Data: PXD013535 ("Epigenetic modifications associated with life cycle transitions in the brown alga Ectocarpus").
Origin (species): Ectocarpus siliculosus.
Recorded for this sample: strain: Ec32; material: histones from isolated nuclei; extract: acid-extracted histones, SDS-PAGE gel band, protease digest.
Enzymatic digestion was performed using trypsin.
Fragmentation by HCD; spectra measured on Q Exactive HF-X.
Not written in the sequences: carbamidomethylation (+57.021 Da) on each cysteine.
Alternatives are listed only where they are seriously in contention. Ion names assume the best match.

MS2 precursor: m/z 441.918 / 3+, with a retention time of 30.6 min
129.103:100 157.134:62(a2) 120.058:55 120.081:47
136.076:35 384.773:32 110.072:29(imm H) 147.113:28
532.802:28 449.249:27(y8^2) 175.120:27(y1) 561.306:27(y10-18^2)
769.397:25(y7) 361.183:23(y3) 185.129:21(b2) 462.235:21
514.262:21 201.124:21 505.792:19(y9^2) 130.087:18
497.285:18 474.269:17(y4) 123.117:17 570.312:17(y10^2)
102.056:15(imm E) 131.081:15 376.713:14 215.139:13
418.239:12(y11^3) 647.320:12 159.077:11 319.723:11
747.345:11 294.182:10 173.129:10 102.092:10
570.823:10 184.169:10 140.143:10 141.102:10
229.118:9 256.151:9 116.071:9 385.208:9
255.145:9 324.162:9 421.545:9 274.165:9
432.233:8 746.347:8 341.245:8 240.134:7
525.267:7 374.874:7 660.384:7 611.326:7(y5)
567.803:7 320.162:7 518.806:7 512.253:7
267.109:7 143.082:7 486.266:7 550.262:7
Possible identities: {"ALELKGTHIGER": "very high"}
Modifications: none
Backbone bonds with an ion: 9 of 11
Protein match: G-rich sequence factor 1 (Esi_0003_0002, D7FVS6)
Measured neutral mass: 1322.732 Da
Order not shown by the fragments: G6-T7, G10-E11